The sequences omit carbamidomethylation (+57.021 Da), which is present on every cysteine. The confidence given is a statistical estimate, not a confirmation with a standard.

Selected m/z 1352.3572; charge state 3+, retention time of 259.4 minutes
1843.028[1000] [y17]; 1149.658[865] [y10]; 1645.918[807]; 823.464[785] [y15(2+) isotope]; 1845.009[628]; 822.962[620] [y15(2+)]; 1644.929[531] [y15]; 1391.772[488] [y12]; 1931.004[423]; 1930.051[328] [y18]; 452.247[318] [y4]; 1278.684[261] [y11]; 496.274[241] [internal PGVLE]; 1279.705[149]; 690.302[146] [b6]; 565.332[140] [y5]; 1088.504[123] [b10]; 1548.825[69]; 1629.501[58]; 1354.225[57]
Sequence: ADIFENPMGLMGFEFIELASPTPGVLEPVFQILGFTK
Estimated confidence: 90%
Modified residues: none | Elemental formula: C191H288N40O53S2 | Share of listed intensity explained: 73% | Backbone bonds with an ion: 10 of 36 | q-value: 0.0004 | Protein match: 4-hydroxyphenylpyruvate dioxygenase (hpd, Q88HC7) | Species: Pseudomonas putida | Precursor neutral mass: 4054.050 Da

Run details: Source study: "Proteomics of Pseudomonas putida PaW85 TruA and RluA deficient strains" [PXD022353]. The sample derives from Pseudomonas putida KT2440. Recorded for this sample: strain: PaW85 (KT2440 isogenic); material: whole cells; genotype: truA deletion; medium: M9 glucose + casamino acids; time: mid-log phase. The enzyme used for digestion was trypsin. MS used: LTQ Orbitrap XL.